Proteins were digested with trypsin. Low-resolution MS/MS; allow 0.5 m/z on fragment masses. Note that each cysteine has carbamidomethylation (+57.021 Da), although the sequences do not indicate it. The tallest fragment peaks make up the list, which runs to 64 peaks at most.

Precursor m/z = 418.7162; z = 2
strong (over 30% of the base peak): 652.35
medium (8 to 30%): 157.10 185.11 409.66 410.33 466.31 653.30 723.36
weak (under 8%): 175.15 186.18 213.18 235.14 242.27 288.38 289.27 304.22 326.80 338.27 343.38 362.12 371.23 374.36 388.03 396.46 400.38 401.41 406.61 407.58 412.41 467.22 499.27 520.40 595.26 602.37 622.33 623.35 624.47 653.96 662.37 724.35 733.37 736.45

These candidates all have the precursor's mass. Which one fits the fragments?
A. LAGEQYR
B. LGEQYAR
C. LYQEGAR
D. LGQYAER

Chosen: A (LAGEQYR).

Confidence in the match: 99%
Peak labels:
* 175.15 = y_1
* 338.27 = y_2
* 466.31 = y_3
* 595.26 = y_4
* 652.35 = y_5
* 326.80 = y_5²⁺
* 723.36 = y_6
* 362.12 = y_6²⁺
* 185.11 = b_2
* 371.23 = b_4
* 499.27 = b_5
* 662.37 = b_6
* 157.10 = y_1-H2O or a_2
* 409.66 = p-H2O²⁺
* 467.22 = y_3 iso1
* 653.30 = y_5 iso1
* 724.35 = y_6 iso1